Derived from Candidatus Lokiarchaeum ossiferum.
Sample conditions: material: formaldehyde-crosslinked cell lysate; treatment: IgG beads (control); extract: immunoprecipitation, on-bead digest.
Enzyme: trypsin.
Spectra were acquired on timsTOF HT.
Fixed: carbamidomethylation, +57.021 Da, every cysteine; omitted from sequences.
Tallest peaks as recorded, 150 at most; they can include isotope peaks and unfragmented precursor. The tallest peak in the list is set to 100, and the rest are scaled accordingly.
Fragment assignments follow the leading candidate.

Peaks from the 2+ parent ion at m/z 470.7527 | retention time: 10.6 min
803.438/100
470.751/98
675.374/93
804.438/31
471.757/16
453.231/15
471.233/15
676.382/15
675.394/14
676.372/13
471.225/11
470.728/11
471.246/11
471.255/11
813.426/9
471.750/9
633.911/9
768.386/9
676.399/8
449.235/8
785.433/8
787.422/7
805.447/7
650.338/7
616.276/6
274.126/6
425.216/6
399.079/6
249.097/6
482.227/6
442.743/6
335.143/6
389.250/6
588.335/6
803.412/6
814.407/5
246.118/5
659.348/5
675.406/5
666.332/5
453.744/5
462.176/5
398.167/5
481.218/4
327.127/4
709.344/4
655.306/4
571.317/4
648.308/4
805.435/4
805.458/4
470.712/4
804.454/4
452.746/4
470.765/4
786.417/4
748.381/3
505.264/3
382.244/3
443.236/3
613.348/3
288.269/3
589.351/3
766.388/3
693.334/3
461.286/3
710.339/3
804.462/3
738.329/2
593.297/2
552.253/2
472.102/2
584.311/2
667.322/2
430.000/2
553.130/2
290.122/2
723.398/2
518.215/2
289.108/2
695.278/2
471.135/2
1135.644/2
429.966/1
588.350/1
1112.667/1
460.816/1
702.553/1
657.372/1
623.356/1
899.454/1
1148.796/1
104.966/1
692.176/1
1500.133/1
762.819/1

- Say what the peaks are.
  m/z 389.250: y3 +ITR
m/z 588.350: y5 +QA
m/z 675.374: y6 +S
m/z 803.438: y7 +Q
m/z 481.218: b4
m/z 552.253: b5 +A
m/z 766.388: b7 +IT
m/z 571.317: y5-NH3
m/z 657.372: y6-H2O
m/z 785.433: y7-H2O
m/z 786.417: y7-NH3
m/z 249.097: b2-NH3
m/z 335.143: b3-H2O
m/z 648.308: b6-NH3
m/z 748.381: b7-H2O
m/z 470.751: precursor^2
m/z 676.372: y6 13C
m/z 804.438: y7 13C
m/z 805.435: y7 13C2

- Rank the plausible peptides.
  {"HQSQAITR": "near certain, 99%"}